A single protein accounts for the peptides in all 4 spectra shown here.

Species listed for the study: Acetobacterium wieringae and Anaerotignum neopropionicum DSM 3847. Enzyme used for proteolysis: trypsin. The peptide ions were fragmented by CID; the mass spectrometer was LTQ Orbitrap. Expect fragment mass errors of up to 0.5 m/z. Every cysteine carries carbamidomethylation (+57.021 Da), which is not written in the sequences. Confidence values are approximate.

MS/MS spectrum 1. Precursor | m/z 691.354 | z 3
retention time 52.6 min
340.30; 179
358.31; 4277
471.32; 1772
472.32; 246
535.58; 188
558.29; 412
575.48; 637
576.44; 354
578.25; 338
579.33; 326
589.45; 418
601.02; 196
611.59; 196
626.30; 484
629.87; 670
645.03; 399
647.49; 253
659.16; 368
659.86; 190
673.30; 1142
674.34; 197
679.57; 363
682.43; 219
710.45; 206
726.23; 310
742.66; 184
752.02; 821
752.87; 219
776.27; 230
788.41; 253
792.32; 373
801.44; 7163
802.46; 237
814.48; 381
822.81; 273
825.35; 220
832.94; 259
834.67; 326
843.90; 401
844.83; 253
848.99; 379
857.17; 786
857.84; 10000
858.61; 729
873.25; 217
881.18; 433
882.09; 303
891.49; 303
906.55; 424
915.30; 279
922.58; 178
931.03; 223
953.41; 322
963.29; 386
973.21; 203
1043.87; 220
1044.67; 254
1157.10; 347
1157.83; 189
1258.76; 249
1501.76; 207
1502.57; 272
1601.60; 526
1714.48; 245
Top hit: WSIATDAVEALTDEVIPNK (0.99)
Labelled peaks: {"y3": 358.31, "y4": 471.32, "y4 13C": 472.32, "b12^2": 629.87, "y6-NH3": 682.43, "b14^2": 752.02, "b15^2": 801.44, "y7": 814.48, "b16-H2O^2": 848.99, "b16^2": 857.84, "b17^2": 906.55, "b10": 1044.67, "b12": 1258.76, "b14": 1502.57, "b15": 1601.60}

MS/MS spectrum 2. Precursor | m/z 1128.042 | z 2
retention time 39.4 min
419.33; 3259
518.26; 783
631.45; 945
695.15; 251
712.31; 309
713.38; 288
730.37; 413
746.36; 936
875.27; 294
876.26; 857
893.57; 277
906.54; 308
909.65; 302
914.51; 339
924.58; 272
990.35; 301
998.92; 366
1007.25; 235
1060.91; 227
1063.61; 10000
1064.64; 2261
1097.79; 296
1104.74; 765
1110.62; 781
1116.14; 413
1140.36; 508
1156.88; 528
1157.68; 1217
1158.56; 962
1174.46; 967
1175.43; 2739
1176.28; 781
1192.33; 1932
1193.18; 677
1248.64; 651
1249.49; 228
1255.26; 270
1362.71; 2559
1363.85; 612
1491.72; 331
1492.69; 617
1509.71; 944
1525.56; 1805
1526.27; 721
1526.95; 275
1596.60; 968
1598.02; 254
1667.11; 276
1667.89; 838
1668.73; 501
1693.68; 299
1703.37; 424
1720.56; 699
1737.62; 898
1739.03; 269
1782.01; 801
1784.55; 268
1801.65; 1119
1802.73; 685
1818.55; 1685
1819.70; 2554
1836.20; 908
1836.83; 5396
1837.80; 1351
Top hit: GTSDLNAAYNNAPGYDIVPFR (0.99)
Labelled peaks: {"y3": 419.33, "y4": 518.26, "y5": 631.45, "b8-H2O": 712.31, "b8": 730.37, "y6": 746.36, "b9-H2O": 875.27, "b9-NH3": 876.26, "b9": 893.57, "y7": 909.65, "b10-NH3": 990.35, "y9": 1063.61, "y9 13C": 1064.64, "b12-H2O": 1174.46, "b12-NH3": 1175.43, "b12-NH3 13C": 1176.28, "b12": 1192.33, "b12 13C": 1193.18, "y11": 1248.64, "y11 13C": 1249.49, "y12": 1362.71, "y12 13C": 1363.85, "b15-H2O": 1491.72, "b15-NH3": 1492.69, "b15": 1509.71, "y13": 1525.56, "y14": 1596.60, "y15": 1667.89, "y15 13C": 1668.73, "b17": 1737.62, "y16": 1782.01, "b18-NH3": 1819.70, "b18": 1836.83, "b18 13C": 1837.80}

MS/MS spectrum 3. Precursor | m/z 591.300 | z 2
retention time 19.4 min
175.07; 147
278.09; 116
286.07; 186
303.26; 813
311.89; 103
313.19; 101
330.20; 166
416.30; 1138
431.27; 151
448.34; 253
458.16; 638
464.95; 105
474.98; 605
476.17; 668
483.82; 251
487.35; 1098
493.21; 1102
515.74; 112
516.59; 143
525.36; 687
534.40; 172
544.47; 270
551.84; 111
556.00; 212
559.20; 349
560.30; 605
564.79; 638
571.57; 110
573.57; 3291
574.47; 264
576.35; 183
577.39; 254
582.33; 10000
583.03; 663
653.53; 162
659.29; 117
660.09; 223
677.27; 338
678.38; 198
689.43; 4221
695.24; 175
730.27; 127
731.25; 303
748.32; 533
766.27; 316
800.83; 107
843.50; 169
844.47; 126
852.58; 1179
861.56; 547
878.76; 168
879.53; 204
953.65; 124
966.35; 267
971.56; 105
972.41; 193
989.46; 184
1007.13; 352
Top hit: GGTNYTTALQR (0.99)
Labelled peaks: {"y2": 303.26, "y3": 416.30, "b5-NH3": 476.17, "y8^2": 483.82, "y4": 487.35, "b5": 493.21, "y9-H2O^2": 525.36, "b6-NH3": 577.39, "precursor-H2O^2": 582.33, "b7-H2O": 677.27, "y6": 689.43, "b8-H2O": 748.32, "b8": 766.27, "y7": 852.58, "b9-H2O": 861.56, "b9": 879.53}

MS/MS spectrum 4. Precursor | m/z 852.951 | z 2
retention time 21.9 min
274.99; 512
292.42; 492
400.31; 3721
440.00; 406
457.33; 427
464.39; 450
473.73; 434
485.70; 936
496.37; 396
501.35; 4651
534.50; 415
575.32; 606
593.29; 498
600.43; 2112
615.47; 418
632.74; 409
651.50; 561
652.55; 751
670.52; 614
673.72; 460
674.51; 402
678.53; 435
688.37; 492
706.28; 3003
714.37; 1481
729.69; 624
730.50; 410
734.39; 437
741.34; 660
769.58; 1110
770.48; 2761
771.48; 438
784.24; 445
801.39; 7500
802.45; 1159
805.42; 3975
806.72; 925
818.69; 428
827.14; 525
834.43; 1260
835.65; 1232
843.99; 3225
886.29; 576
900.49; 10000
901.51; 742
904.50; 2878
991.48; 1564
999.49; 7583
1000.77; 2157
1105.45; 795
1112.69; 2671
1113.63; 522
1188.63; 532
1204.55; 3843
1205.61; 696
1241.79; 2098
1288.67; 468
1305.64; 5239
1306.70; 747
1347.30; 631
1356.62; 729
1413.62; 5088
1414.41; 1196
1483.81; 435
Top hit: YKGDEIVVSNVTPQR (0.99)
Labelled peaks: {"b2-NH3": 274.99, "y3": 400.31, "b4": 464.39, "y4": 501.35, "b5-H2O": 575.32, "b5": 593.29, "y5": 600.43, "b6-H2O": 688.37, "b6": 706.28, "y6": 714.37, "y7-NH3": 784.24, "y7": 801.39, "y7 13C": 802.45, "b7": 805.42, "precursor-H2O^2": 843.99, "y8": 900.49, "y8 13C": 901.51, "b8": 904.50, "b9": 991.48, "y9": 999.49, "b10": 1105.45, "y10": 1112.69, "y10 13C": 1113.63, "b11": 1204.55, "b11 13C": 1205.61, "y11": 1241.79, "b12-NH3": 1288.67, "b12": 1305.64, "b12 13C": 1306.70, "y12": 1356.62, "y13": 1413.62}

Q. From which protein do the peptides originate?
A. Cellulosome-anchoring protein (ancA_4, A0A136WF80, Anaerotignum neopropionicum).